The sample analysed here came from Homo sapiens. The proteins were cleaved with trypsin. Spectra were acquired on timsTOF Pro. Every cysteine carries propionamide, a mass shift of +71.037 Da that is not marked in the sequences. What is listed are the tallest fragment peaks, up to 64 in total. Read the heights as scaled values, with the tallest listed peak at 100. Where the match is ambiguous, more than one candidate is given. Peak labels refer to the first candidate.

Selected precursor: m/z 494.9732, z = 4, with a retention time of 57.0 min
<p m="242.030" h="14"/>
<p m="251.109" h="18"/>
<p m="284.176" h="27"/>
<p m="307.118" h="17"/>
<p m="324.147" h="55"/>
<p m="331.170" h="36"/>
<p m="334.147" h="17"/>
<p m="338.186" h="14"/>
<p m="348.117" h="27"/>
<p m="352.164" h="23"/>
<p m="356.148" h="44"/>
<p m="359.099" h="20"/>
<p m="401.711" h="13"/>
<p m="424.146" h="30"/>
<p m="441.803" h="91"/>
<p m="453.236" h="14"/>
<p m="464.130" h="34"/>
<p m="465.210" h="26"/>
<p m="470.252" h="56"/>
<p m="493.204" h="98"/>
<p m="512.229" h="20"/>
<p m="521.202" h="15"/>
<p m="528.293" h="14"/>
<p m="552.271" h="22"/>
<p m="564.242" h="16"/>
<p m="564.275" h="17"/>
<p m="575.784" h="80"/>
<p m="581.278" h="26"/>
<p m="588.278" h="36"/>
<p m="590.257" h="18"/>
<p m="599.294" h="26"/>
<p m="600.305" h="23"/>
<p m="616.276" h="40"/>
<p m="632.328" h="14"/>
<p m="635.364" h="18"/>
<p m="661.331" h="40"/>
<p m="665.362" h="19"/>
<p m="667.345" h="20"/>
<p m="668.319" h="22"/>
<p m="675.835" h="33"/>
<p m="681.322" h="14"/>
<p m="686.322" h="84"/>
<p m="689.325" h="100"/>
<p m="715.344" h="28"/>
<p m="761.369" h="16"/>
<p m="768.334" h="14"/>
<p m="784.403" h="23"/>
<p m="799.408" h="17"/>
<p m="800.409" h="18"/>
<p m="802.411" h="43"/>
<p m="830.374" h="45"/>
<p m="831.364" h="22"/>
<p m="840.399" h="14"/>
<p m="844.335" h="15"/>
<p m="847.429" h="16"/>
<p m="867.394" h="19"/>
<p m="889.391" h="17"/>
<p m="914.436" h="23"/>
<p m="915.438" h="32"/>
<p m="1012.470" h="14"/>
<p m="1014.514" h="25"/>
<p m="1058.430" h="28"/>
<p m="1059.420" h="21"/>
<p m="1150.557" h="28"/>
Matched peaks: 284.176 is y2 +HK, 470.252 is y3 +W, 599.294 is y4 +E, 686.322 is y5 +S, 799.408 is y6 +I, 914.436 is y7 +D, 1150.557 is y9 +HV, 575.784 is y9 2+, 632.328 is y10 2+ +L, 675.835 is y11 2+ +S, 464.130 is b3 +CCD, 581.278 is y4-H2O, 668.319 is y5-H2O, 352.164 is int HVD
Peptide matches:
- CCDYSLHVDISEWHK: secure, 99%
Molecular formula: C86H125N23O27S2
Calculated monoisotopic mass: 1975.8557 Da
Precursor error: +4.1 ppm
Intensity explained: 26%
Bonds covered: 10 of 14
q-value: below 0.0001
Residues whose order the peaks leave open: C1-D3, H7-V8, H14-K15